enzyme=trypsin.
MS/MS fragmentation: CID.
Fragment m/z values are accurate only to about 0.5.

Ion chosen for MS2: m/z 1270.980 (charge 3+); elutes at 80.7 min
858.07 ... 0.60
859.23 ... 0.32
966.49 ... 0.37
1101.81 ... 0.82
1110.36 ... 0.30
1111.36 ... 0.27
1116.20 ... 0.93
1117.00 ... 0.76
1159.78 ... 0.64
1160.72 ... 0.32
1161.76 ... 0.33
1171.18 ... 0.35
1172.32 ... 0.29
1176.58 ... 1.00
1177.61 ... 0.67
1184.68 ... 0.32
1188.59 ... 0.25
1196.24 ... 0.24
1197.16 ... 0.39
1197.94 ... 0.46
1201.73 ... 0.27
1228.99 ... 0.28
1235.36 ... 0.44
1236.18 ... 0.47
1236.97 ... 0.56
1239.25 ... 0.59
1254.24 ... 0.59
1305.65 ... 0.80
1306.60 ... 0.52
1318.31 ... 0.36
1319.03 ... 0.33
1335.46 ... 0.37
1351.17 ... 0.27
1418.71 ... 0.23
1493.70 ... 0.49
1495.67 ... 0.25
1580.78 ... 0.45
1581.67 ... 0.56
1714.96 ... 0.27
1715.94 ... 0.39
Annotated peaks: 966.49 is y8; 1176.58 is y10 +PL; 1305.65 is y11 +E; 1418.71 is y12 +L; 1714.96 is y15 +PQA; 858.07 is y15++; 1116.20 is y19++; 1159.78 is y20++ +S; 1351.17 is y25++; 1493.70 is b14; 1580.78 is b15 +S; 1161.76 is b21++; 1197.16 is b22++ +A; 1318.31 is b24++ +LE; 1177.61 is y10 M+1; 1306.60 is y11 M+1
Top hit: (cam)-VLALYNQHNPGASASPC(cam)C(cam)VPQALEPLPIVYYVGR [doubtful] / VLALYNQH(cam)NPGASASPC(cam)C(cam)VPQALEPLPIVYYVGR [doubtful]
Too few site-determining ions to place the modification firmly.
Measured neutral mass: 3809.918 Da